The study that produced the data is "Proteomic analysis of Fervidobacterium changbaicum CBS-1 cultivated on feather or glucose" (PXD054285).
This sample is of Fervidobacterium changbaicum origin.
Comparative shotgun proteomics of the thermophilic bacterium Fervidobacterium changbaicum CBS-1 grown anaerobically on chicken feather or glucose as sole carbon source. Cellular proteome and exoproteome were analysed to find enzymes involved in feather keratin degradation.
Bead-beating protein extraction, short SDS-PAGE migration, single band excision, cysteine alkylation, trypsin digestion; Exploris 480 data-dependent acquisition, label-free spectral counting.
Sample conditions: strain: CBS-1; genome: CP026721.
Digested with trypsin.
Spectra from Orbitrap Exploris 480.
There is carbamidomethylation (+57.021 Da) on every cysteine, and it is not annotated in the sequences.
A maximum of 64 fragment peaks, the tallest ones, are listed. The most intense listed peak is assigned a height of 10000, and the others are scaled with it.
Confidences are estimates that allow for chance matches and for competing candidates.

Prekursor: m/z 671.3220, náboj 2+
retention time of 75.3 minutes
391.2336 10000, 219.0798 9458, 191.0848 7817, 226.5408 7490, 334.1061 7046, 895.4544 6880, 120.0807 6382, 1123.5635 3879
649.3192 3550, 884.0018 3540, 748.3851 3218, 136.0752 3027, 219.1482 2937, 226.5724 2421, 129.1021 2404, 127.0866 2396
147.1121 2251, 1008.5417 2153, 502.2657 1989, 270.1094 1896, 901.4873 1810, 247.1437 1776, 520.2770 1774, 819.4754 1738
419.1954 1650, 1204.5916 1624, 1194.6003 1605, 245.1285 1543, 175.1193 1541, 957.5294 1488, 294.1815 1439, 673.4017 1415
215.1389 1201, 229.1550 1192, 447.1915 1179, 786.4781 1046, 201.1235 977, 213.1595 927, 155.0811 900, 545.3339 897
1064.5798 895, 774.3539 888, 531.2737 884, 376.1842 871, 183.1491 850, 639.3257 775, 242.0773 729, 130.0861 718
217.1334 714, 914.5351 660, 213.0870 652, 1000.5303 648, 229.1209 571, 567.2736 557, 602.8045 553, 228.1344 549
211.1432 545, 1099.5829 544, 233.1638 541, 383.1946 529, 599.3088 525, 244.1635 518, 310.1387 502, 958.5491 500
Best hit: M[+15.9949]ADIFVEEPFK (prob. 99%)
Modifications: oxidation on M1
Elemental formula: C62H92N12O19S
Calculated monoisotopic mass: 1340.6322 Da
Bond coverage: 10 of 10
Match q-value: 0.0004
Precursor neutral mass: 1340.629 Da
Ions assigned: 120.0807 is imm(F), 129.1021 is y_1-H2O, 130.0861 is y_1-NH3, 147.1121 is y_1, 155.0811 is b_2-CH4SO, 191.0848 is a_2, 217.1334 is int PF-CO, 219.0798 is b_2, 219.1482 is int FV-CO, 245.1285 is int PF, 247.1437 is int FV, 270.1094 is b_3-CH4SO, 294.1815 is y_2, 334.1061 is b_3, 376.1842 is int DIF, 383.1946 is b_4-CH4SO, 391.2336 is y_3, 419.1954 is a_4, 447.1915 is b_4, 502.2657 is y_4-H2O, 520.2770 is y_4, 639.3257 is p-CH4SO 2+, 649.3192 is y_5, 748.3851 is y_6, 895.4544 is y_7, 1008.5417 is y_8, 1123.5635 is y_9, 1194.6003 is y_10